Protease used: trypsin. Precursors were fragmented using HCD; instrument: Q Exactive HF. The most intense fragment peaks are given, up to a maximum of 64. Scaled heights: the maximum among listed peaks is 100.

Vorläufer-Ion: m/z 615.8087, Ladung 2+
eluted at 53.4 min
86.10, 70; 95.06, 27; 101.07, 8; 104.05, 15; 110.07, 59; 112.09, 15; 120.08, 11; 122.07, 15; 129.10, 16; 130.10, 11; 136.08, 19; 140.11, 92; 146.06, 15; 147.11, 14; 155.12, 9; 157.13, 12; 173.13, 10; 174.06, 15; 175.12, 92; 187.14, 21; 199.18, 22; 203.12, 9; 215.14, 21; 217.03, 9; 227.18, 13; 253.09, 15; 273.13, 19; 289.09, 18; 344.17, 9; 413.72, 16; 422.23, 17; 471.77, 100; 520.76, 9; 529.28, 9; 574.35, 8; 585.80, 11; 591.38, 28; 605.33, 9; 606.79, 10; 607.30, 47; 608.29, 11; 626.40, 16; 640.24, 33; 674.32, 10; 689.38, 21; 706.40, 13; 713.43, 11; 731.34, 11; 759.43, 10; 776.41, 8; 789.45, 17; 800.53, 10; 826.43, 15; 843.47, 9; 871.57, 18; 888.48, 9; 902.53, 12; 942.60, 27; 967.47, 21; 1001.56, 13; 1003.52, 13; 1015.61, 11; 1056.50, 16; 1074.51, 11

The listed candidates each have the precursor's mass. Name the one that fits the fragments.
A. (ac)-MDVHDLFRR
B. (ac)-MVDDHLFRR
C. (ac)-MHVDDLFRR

Best fit: A

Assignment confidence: secure
Explained peaks: y7++ (471.77), y1 (175.12), L/I immonium (86.10), H immonium (110.07), precursor-NH3++ (607.30), b5 (640.24), y4 (591.38), y5-NH3 (689.38), b2 (289.09), y6++ (422.23), y6-NH3++ (413.72), b8 (1056.50), y6-NH3 (826.43), M immonium (104.05), b1 (174.06), internal-HD (253.09), R-NH3 immonium (112.09), a1 (146.06), y5 (706.40), F immonium (120.08), precursor-H2O++ (606.79), y8-NH3++ (520.76), y6 (843.47), y8++ (529.28), y4-NH3 (574.35)